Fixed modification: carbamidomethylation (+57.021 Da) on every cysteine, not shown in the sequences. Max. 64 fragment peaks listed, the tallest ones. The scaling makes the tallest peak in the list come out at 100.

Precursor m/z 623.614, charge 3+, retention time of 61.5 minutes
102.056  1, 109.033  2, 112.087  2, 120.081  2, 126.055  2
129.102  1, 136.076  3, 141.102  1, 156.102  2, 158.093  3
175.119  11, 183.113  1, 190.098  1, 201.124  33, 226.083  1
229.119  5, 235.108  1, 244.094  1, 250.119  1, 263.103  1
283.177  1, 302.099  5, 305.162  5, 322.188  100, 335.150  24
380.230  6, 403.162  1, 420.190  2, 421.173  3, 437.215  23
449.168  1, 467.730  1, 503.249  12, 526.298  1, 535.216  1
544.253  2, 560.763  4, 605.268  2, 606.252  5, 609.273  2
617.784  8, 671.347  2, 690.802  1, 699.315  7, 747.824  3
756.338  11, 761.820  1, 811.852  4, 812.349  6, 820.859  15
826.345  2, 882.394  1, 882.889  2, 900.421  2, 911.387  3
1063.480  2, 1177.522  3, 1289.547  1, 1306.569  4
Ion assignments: y(1) (175.119), y(2) (335.150), y(7)(2+) (467.730), y(8)(2+) (503.249), y(9)(2+) (560.763), y(10)(2+) (617.784), y(11)(2+) (699.315), y(12)(2+) (756.338), y(13)(2+) (820.859), b(2) (229.119), y(1)-NH3 (158.093), y(10)-NH3(2+) (609.273), y(11)-NH3(2+) (690.802), y(12)-NH3(2+) (747.824), y(13)-H2O(2+) (811.852), y(13)-NH3(2+) (812.349), a(2) (201.124), internal EN-H2O (226.083), internal EN (244.094), imm E (102.056), imm R-NH3 (112.087), imm Y (136.076)
First choice: DIENYNDATQVRDCR 99%
Modifications: only the fixed ones | Chemical formula: C74H117N25O30S | Share of listed intensity explained: 45% | Cleavages seen: 9 of 14 | Order not shown by the fragments: D1-I2, T9-D13

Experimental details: Sampled organism(s): Homo sapiens. Fragmentation was done with HCD.